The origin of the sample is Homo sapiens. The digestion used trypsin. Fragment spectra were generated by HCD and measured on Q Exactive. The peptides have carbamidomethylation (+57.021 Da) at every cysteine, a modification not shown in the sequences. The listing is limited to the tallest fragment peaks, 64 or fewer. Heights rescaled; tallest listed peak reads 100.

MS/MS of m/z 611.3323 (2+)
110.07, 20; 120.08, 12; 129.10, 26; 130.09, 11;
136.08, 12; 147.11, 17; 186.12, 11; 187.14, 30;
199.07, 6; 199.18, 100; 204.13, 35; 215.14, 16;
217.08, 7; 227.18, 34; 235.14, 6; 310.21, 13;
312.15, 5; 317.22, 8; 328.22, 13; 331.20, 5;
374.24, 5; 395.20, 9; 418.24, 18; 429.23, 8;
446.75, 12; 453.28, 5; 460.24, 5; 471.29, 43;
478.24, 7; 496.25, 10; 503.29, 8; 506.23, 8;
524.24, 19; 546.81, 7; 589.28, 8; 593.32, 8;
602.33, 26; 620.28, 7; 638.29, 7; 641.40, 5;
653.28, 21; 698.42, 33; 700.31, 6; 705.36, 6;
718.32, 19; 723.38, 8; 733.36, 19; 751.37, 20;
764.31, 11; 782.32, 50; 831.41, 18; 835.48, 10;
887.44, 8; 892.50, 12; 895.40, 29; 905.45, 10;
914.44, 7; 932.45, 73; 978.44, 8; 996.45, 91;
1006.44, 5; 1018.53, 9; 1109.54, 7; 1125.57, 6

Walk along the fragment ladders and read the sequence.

The uncharged mass of the precursor at m/z 611.3323 (2+) is 1220.650 Da.

y fragments, read from the C-terminus, starting with one water and one proton (19.018):
y1 147.11: +128.09 = K
y2 204.13: +57.02 = G
y3 317.22: +113.09 = L/I
y4 374.24: +57.02 = G
y5 471.29: +97.05 = P
y7 641.40: +170.11 = a gap, perhaps A + V, or G + L/I
y8 698.42: +57.02 = G
y9 835.48: +137.06 = H
y10 892.50: +57.02 = G
Whole peptide (MH+) minus the last y ion: 329.16 = residues left unassigned

b ions, from the N-terminus, starting at a proton (1.007):
b2 217.08: +216.07 = a gap, perhaps D + T, or E + S
b 524.24: +307.16 = residues left unassigned
b 638.29: +114.05 = maybe N, or G + G
b 751.37: +113.08 = L/I
b 905.45: +154.08 = a gap, perhaps G + P
b 1018.53: +113.08 = L/I
MH+ less water exceeds the last b ion by 185.12, corresponding to a gap, perhaps G + K

The complement of y 892.50 lies 113.08 from b 217.08: L/I
The complement of y 641.40 lies 57.03 from b 638.29: G

Combined: <216.07>LGHGGLPGLGK. These steps give only the mass of each gap. Read L as L or I.

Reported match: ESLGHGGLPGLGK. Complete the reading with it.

216.07 = ES (calculated 216.075)
Its calculated mass is 1220.651 Da, and the precursor gives 1220.650.

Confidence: very high, 99%
Fragment matches: 110.07 -> imm H | 129.10 -> y1-H2O | 130.09 -> y1-NH3 | 147.11 -> y1 | 186.12 -> y2-H2O | 199.07 -> b2-H2O | 204.13 -> y2 | 217.08 -> b2 | 312.15 -> b3-H2O | 317.22 -> y3 | 374.24 -> y4 | 418.24 -> y9++ | 446.75 -> y10++ | 471.29 -> y5 | 496.25 -> a5 | 503.29 -> y11++ | 506.23 -> b5-H2O | 524.24 -> b5 | 546.81 -> y12++ | 602.33 -> parent-H2O++ | 620.28 -> b7-H2O | 638.29 -> b7 | 641.40 -> y7 | 698.42 -> y8 | 723.38 -> a8 | 733.36 -> b8-H2O | 751.37 -> b8 | 835.48 -> y9 | 887.44 -> b10-H2O | 892.50 -> y10 | 905.45 -> b10 | 1018.53 -> b11
Apparently also in the isolation window: LITLEEEM[Oxidation]TK, charge 2, m/z 611.82; its peaks: 227.18 -> b2 | 328.22 -> b3 | 395.20 -> y3 | 653.28 -> y5 | 782.32 -> y6 | 895.40 -> y7 | 996.45 -> y8 | 1109.54 -> y9